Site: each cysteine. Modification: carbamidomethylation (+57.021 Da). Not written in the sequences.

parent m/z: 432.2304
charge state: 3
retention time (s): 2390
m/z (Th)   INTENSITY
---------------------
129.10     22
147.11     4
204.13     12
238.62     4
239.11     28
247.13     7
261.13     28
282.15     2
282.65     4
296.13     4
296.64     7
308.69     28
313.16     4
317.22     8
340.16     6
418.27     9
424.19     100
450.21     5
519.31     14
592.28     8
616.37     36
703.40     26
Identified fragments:
- 129.10: y1-H2O
- 147.11: y1
- 204.13: y2
- 239.11: b2
- 261.13: b5++
- 296.13: b3
- 296.64: b6++
- 308.69: y6++
- 317.22: y3
- 340.16: b7++
- 418.27: y4
- 424.19: b4
- 519.31: y5
- 592.28: b6
- 616.37: y6
- 703.40: y7
Putative IDs:
#1 THGQPASPTTLGK 99%
Bonds covered: 11 of 12; Species: Pseudomonas putida; Precursor neutral mass: 1293.669 Da; Order taken from the database: T1-H2

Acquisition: The sample was sourced from Pseudomonas putida KT2440. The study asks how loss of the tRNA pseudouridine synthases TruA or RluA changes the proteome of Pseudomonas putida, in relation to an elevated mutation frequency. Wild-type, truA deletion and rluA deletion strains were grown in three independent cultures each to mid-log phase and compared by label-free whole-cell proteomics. Conditions of this sample: strain: PaW85 (KT2440 isogenic); material: whole cells; genotype: wild type; medium: M9 glucose + casamino acids; time: mid-log phase. The protein sample was treated with trypsin for digestion. Instrument = LTQ Orbitrap XL.